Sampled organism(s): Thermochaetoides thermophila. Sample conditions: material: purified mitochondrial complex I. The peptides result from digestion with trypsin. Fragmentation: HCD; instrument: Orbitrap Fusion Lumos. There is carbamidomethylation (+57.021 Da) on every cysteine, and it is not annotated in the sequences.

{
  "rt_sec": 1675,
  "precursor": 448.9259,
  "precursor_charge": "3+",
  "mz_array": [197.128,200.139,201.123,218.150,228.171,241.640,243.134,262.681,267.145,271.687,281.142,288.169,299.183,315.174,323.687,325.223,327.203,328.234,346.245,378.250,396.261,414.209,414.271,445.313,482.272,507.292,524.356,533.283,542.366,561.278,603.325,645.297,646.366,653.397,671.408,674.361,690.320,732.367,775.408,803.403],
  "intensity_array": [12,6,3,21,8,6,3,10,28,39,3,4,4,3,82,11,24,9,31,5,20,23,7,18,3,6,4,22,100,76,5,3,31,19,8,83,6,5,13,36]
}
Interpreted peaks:
- 218.150: y2
- 346.245: y3
- 445.313: y4
- 542.366: y5
- 271.687: y5^2
- 671.408: y6
- 299.183: b3
- 414.209: b4
- 561.278: b5
- 281.142: b5^2
- 674.361: b6
- 803.403: b7
- 200.139: y2-H2O
- 201.123: y2-NH3
- 328.234: y3-H2O
- 653.397: y6-H2O
- 327.203: y6-H2O^2
- 533.283: a5
- 646.366: a6
- 775.408: a7
- 197.128: PV internal
- 228.171: VK internal
- 243.134: LE internal
- 325.223: PVK internal
- 396.261: PVKA internal
Leading candidate: AARDFLEPVKAK [99%]
Chemical formula: C61H101N17O17
Mass error: -0.2 ppm
Backbone bonds with an ion: 8 of 11
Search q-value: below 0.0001
Protein's organism: Chaetomium thermophilum
Measured neutral mass: 1343.756 Da